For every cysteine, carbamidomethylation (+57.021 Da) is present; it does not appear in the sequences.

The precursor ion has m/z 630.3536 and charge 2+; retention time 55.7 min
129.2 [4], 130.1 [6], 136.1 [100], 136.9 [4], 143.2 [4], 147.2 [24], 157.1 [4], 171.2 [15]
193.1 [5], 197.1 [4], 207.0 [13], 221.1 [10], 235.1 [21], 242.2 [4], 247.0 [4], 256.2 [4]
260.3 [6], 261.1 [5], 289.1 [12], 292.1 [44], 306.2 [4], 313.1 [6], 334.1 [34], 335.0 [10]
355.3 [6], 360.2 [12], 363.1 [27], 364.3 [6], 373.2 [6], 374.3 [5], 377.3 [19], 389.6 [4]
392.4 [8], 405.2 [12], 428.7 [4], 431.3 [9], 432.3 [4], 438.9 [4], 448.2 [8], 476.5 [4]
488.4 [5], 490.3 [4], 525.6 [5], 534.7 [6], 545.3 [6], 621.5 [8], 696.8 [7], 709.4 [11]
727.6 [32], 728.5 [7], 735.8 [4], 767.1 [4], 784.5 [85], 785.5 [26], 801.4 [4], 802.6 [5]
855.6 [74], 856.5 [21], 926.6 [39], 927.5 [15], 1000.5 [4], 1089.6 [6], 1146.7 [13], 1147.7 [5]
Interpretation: IGYAAGPEQLIK
How sure: almost certain, 99%
Calculated mass: 1258.6921 Da; Mass error: +0.4 ppm; Explained intensity: 66%; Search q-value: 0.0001; Measured neutral mass: 1258.693 Da; Order not shown by the fragments: P7-Q9
Fragment matches:
129.2 [4] y1-H2O, 130.1 [6] y1-NH3, 136.1 [100] Imm-Y, 136.9 [4] n/a, 143.2 [4] a2, 147.2 [24] y1, 157.1 [4] n/a, 171.2 [15] b2
193.1 [5] n/a, 197.1 [4] n/a, 207.0 [13] n/a, 221.1 [10] n/a, 235.1 [21] n/a, 242.2 [4] y2-H2O, 247.0 [4] n/a, 256.2 [4] n/a
260.3 [6] y2, 261.1 [5] n/a, 289.1 [12] n/a, 292.1 [44] n/a, 306.2 [4] a3, 313.1 [6] n/a, 334.1 [34] b3, 335.0 [10] n/a
355.3 [6] n/a, 360.2 [12] n/a, 363.1 [27] n/a, 364.3 [6] n/a, 373.2 [6] y3, 374.3 [5] n/a, 377.3 [19] a4, 389.6 [4] n/a
392.4 [8] n/a, 405.2 [12] b4, 428.7 [4] n/a, 431.3 [9] n/a, 432.3 [4] n/a, 438.9 [4] n/a, 448.2 [8] a5, 476.5 [4] n/a
488.4 [5] n/a, 490.3 [4] n/a, 525.6 [5] n/a, 534.7 [6] n/a, 545.3 [6] n/a, 621.5 [8] precursor-H2O(2+), 696.8 [7] n/a, 709.4 [11] n/a
727.6 [32] y6, 728.5 [7] y6 isotope, 735.8 [4] n/a, 767.1 [4] n/a, 784.5 [85] y7, 785.5 [26] y7 isotope, 801.4 [4] n/a, 802.6 [5] n/a
855.6 [74] y8, 856.5 [21] y8 isotope, 926.6 [39] y9, 927.5 [15] y9 isotope, 1000.5 [4] b10, 1089.6 [6] y10, 1146.7 [13] y11, 1147.7 [5] y11 isotope

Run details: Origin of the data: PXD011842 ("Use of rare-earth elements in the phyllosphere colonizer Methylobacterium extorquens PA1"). Source organism: Methylorubrum extorquens PA1. Sample details: strain: PA1; material: bacterial cells. Proteolysis: trypsin. The measurements used Orbitrap Fusion as the mass spectrometer and HCD for fragmentation. Expect fragment mass errors of up to 0.5 m/z.